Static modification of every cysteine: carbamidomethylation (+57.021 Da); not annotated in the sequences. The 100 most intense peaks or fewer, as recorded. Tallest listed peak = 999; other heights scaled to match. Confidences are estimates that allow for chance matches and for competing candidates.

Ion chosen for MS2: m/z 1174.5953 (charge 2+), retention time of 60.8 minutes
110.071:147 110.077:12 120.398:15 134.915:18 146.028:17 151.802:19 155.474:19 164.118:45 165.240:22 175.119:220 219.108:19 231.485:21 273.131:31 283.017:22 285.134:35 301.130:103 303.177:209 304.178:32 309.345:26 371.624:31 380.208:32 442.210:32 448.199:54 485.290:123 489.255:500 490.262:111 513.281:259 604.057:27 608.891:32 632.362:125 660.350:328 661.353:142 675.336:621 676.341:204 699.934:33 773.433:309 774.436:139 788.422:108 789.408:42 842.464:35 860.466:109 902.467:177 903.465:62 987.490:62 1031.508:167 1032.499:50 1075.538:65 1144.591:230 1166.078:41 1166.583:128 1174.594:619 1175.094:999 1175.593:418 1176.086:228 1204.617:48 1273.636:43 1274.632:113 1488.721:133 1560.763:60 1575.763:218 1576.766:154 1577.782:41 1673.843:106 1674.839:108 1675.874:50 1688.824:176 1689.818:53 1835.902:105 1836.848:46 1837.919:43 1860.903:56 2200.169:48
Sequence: VLYHFLSSQQ[+0.9840]LENIWWQR - almost certain
Molecular formula: C111H158N28O29; Theoretical neutral mass: 2347.1750 Da; From protein: LLGL scribble cell polarity complex component 2 (LLGL2, Q6P1M3); Protein's organism: Homo sapiens; Observed mass: 2347.176 Da
Assignments: 1175.094 (prec++ isotope) | 675.336 (y4) | 1174.594 (prec++) | 489.255 (y3) | 1175.593 (prec++ 2nd isotope) | 660.350 (b5) | 773.433 (b6) | 513.281 (b4) | 1144.591 (y8) | 1176.086 (prec++ 3rd isotope) | 175.119 (y1) | 1575.763 (y12) | 303.177 (y2) | 676.341 (y4 isotope) | 902.467 (y6) | 1688.824 (y13) | 1031.508 (y7) | 1576.766 (y12 isotope) | 110.071 (immonium H) | 661.353 (b5 isotope) | 774.436 (b6 isotope) | 1488.721 (y11) | 485.290 (a4) | 490.262 (y3 isotope) | 860.466 (b7) | 788.422 (y5) | 1674.839 (b14 isotope) | 1673.843 (b14) | 1835.902 (y14) | 301.130 (internal YH) | 1075.538 (b9) | 903.465 (y6 isotope) | 1560.763 (b13) | 448.199 (internal YHF) | 1689.818 (y13 isotope) | 1204.617 (b10) | 1273.636 (y9) | 1166.078 (prec-NH3++) | 1577.782 (y12 2nd isotope) | 285.134 (internal HF) | 842.464 (b7-H2O) | 304.178 (y2 isotope)

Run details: Sample from Homo sapiens. Digestion enzyme: trypsin. Ion dissociation was performed by HCD.